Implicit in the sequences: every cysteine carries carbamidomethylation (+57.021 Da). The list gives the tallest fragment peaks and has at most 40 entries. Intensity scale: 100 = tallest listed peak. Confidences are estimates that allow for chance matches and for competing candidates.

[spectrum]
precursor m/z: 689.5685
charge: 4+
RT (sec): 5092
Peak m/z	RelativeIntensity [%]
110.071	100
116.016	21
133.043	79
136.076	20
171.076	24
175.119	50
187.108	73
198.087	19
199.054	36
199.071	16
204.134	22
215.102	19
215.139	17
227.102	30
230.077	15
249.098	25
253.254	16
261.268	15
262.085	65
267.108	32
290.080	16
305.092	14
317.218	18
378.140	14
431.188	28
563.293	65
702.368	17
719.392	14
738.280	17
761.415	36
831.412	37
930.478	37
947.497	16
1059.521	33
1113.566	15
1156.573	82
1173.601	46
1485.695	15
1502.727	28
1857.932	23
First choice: CEDNNQHEIINTNPEVERPSGFR - high
Monoisotopic mass: 2754.2416 Da
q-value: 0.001
Protein: LIM domain-binding protein 3 (MGAL_10B019870, A0A8B6FH76)
Organism: Mytilus galloprovincialis
Neutral mass: 2754.245 Da
Fragment matches: y1 +R (175.119), y5 (563.293), y6 +R (719.392), y8 +VE (947.497), y10 +PE (1173.601), y13 +NTN (1502.727), y16 +EII (1857.932), b2 +CE (290.080), y6-NH3 (702.368), y7-NH3 (831.412), y8-NH3 (930.478), y9-NH3 (1059.521), y10-NH3 (1156.573), y13-NH3 (1485.695), a1 (133.043), a2 (262.085), int. PE (227.102), int. DN (230.077), int. HE-H2O (249.098), int. HE (267.108), imm(H) (110.071)

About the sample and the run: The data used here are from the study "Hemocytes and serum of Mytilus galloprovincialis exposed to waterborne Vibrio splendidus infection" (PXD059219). Origin (species): Mytilus galloprovincialis. Conditions of this sample: run type: fraction series; material: hemocytes; tmt mix: 5 control and 5 Vibrio splendidus infected pools; fraction: high pH fraction 1. Digestion was done with trypsin. The instrument used was LTQ Orbitrap Elite.